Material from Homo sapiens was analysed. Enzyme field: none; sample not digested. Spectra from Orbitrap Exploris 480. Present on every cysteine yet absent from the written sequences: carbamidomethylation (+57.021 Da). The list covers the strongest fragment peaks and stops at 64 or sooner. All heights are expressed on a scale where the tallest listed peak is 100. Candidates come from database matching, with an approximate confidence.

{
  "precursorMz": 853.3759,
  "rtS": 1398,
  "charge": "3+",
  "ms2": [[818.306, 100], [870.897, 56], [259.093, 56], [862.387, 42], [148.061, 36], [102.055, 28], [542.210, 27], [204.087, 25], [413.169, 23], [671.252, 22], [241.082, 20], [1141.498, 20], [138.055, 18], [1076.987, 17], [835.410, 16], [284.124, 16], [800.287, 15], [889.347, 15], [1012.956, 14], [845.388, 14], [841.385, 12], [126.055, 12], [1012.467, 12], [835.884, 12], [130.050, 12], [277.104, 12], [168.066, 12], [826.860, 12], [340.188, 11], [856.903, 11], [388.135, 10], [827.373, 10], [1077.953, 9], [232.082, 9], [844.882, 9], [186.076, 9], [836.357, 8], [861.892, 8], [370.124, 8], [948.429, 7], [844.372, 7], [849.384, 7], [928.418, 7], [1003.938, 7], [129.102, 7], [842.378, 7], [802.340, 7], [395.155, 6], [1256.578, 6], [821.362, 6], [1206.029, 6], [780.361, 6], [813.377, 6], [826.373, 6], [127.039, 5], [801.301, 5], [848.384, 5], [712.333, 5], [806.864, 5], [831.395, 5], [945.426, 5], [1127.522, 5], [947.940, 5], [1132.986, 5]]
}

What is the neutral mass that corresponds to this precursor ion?
2557.106 Da, found by subtracting 1.00728 from the m/z and multiplying the difference by 3.

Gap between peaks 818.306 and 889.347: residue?
The gap amounts to 71.041; the matching residue is alanine (A) at residue mass 71.037.

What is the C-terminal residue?
Glutamate, E.

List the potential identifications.
LPEPM(+15.99)QESKAEGNNQAPGEEEEE, firm

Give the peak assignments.
102.055 (immonium E) | 130.050 (y1-H2O) | 148.061 (y1) | 259.093 (y2-H2O) | 277.104 (y2) | 284.124 (int. PGE) | 340.188 (b3) | 388.135 (y3-H2O) | 413.169 (int. PGEE) | 542.210 (int. PGEEE) | 671.252 (int. PGEEEE) | 712.333 (b6) | 800.287 (y7-H2O) | 818.306 (y7) | 826.373 (b15-H2O++) | 826.860 (b15-NH3++) | 841.385 (b7) | 861.892 (b16-H2O++) | 862.387 (b16-NH3++) | 870.897 (b16++) | 889.347 (y8) | 928.418 (b8) | 947.940 (b18++) | 1003.938 (b19-NH3++) | 1012.467 (b19++) | 1076.987 (b20++) | 1127.522 (b10) | 1132.986 (b21-NH3++) | 1141.498 (b21++) | 1206.029 (b22++) | 1256.578 (b11)